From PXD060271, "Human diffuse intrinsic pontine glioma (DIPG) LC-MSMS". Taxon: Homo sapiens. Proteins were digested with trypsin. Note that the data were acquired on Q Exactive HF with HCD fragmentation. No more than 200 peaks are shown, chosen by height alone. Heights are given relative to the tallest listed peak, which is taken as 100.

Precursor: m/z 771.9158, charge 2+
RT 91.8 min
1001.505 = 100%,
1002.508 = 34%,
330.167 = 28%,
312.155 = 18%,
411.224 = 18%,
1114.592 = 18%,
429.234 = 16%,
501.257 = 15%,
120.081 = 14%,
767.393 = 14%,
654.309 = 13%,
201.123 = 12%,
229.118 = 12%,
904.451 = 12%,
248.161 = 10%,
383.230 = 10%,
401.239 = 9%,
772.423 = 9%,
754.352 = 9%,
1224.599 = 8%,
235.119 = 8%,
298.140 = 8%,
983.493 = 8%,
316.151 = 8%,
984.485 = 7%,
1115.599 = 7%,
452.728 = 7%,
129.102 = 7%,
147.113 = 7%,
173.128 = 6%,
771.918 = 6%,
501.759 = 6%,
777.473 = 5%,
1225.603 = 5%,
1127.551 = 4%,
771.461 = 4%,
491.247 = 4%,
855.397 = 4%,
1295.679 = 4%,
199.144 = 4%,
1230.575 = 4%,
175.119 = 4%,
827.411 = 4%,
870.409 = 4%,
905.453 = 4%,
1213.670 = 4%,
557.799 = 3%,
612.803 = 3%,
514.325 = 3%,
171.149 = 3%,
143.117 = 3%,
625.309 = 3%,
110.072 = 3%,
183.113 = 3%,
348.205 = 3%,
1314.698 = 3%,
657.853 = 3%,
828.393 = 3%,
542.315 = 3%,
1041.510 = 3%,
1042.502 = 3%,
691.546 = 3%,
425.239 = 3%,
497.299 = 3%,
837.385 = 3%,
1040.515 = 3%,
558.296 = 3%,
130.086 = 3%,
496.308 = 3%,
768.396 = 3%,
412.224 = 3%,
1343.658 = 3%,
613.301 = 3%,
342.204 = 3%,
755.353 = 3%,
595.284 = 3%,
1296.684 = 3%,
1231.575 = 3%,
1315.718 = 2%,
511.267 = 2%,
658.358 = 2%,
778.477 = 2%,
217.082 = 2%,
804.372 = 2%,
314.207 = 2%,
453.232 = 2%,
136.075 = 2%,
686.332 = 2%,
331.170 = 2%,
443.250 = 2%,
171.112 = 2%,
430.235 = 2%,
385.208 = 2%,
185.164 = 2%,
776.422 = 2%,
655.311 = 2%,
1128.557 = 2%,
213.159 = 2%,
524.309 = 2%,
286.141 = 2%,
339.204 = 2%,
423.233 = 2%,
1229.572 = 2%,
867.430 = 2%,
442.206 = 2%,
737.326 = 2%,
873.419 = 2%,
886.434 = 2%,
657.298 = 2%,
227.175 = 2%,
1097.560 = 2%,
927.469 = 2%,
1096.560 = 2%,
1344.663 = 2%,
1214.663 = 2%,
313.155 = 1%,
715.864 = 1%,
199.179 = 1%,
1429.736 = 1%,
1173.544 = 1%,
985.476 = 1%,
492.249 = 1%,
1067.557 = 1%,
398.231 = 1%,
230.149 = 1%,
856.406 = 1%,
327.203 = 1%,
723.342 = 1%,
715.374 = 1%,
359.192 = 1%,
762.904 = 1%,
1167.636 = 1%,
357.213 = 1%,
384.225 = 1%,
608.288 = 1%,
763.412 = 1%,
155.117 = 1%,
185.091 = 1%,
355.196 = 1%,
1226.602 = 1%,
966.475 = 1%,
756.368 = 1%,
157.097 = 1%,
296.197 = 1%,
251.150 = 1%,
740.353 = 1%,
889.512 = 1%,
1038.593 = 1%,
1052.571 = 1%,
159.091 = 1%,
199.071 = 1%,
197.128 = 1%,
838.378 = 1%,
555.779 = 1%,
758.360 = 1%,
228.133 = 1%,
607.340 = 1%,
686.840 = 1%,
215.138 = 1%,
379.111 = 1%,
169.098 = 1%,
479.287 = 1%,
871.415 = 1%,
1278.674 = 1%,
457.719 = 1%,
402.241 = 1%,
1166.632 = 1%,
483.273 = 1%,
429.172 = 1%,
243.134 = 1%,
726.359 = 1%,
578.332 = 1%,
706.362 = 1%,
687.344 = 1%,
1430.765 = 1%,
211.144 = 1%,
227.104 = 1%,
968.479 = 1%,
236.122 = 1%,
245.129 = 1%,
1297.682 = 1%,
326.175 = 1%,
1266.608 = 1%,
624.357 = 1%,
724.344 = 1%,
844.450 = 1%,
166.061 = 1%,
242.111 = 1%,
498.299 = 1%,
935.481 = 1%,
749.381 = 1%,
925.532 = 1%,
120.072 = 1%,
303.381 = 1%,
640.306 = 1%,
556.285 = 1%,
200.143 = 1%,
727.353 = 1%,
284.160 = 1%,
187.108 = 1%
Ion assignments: 147.11 (y1+ +K), 248.16 (y2+ +T), 491.25 (y4+ +NE), 654.31 (y5+ +Y), 767.39 (y6+ +L), 904.45 (y7+ +H), 452.73 (y7++), 1001.51 (y8+ +P), 501.26 (y8++), 1114.59 (y9+ +L), 557.80 (y9++), 1213.67 (y10+ +V), 607.34 (y10++), 1314.70 (y11+ +T), 657.85 (y11++), 1429.74 (y12+ +D), 715.37 (y12++), 229.12 (b2+ +LD), 330.17 (b3+ +T), 429.23 (b4+ +V), 542.32 (b5+ +L), 776.42 (b7+ +PH), 889.51 (b8+ +L), 1052.57 (b9+ +Y), 1166.63 (b10+ +N), 1295.68 (b11+ +E), 129.10 (y1-H2O+), 130.09 (y1-NH3+), 230.15 (y2-H2O+), 359.19 (y3-H2O+), 749.38 (y6-H2O+), 886.43 (y7-H2O+), 983.49 (y8-H2O+), 1097.56 (y9-NH3+), 706.36 (y12-H2O++), 312.16 (b3-H2O+), 411.22 (b4-H2O+), 524.31 (b5-H2O+), 201.12 (a2+), 401.24 (a4+), 514.33 (a5+), 762.90 (precursor-H2O++), 185.16 (internal VL-CO), 199.07 (internal DT-H2O), 211.14 (internal LP), 213.16 (internal VL), 217.08 (internal DT), 235.12 (internal PH), 251.15 (internal HL), 296.20 (internal TVL-H2O), 298.14 (internal DTV-H2O), 314.21 (internal TVL), 316.15 (internal DTV), 348.21 (internal LPH), 511.27 (internal PHLY), 625.31 (internal PHLYN), 754.35 (internal PHLYNE), 110.07 (H immonium), 136.08 (Y immonium), 236.12 (internal PH iso1), 331.17 (b3+ iso1), 402.24 (a4+ iso1), 412.22 (b4-H2O+ iso1), 430.24 (b4+ iso1), 453.23 (y7++ iso1), 492.25 (y4+ iso1), 501.76 (y8++ iso1), 558.30 (y9++ iso1), 655.31 (y5+ iso1), 658.36 (y11++ iso1), 755.35 (internal PHLYNE iso1), 763.41 (precursor-H2O++ iso1), 768.40 (y6+ iso1), 905.45 (y7+ iso1), 1002.51 (y8+ iso1), 1115.60 (y9+ iso1), 1167.64 (b10+ iso1), 1214.66 (y10+ iso1), 1296.68 (b11+ iso1), 1297.68 (b11+ iso2)
Putative IDs:
1) LDTVLPHLYNETK - very high
Mods: none
Elemental formula: C70H111N17O22
Error: +5.2 ppm
Share of listed intensity explained: 66%
Cleavages seen: 12 of 12
Protein: Cullin-associated NEDD8-dissociated protein 1 (CAND1, Q86VP6)
Organism: Homo sapiens
Stretches of unproven order: none